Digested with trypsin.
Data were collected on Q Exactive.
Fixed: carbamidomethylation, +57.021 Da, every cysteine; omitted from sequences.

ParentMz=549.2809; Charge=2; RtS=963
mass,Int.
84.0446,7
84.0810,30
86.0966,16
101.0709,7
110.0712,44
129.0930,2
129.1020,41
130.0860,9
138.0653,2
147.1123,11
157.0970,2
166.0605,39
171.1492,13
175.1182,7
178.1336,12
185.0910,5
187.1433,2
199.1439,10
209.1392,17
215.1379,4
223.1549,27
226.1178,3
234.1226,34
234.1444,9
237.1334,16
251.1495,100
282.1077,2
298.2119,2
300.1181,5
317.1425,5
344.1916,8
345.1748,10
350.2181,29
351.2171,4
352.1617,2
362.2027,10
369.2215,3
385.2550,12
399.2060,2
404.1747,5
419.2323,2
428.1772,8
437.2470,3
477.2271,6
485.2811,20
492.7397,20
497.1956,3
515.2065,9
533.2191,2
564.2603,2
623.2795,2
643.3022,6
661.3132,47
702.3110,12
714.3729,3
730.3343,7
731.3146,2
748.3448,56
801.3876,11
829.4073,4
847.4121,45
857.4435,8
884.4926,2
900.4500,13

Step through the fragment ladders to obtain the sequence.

The precursor has m/z 549.2809 and charge 2+, which gives a neutral mass of 1096.547 Da.

y series | from C-terminus | start H2O + H+ (19.018):
y1 147.1123: +128.0945 = K
y2 234.1444: +87.0321 = S
y3 362.2027: +128.0583 = Q
y4 477.2271: +115.0244 = D
y5 564.2603: +87.0332 = S
y6 661.3132: +97.0529 = P
y7 748.3448: +87.0316 = S
y8 847.4121: +99.0673 = V
Difference between MH+ and the last y ion: 250.14 = possibly H + L/I

Beginning at a proton (1.007), read the b ions from the N-terminus:
b2 251.1495: +250.1422 = possibly H + L/I
b3 350.2181: +99.0686 = V
b4 437.2470: +87.0289 = S

So far the sequence reads [250.1422 Da]VSPSDQSK, with masses in place of the unread parts.

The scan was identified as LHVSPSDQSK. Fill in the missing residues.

250.1422: LH, 250.143 by calculation
Total: 1096.551 Da calculated, 1096.547 Da from the precursor.

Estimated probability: 99%
Peaks accounted for:
84.0446  imm(Q-NH3)
84.0810  imm(K-NH3)
86.0966  imm(L/I)
101.0709  imm(Q)
110.0712  imm(H)
129.1020  y1-H2O
130.0860  y1-NH3
147.1123  y1
157.0970  SP-CO internal
185.0910  SP internal
209.1392  HV-CO internal
223.1549  a2
234.1444  y2
237.1334  HV internal
251.1495  b2
282.1077  PSD-H2O internal
300.1181  PSD internal
344.1916  y3-H2O
345.1748  y3-NH3
350.2181  b3
362.2027  y3
428.1772  PSDQ internal
437.2470  b4
477.2271  y4
492.7397  y9^2+
515.2065  PSDQS internal
564.2603  y5
643.3022  y6-H2O
661.3132  y6
730.3343  y7-H2O
731.3146  y7-NH3
748.3448  y7
829.4073  y8-H2O
847.4121  y8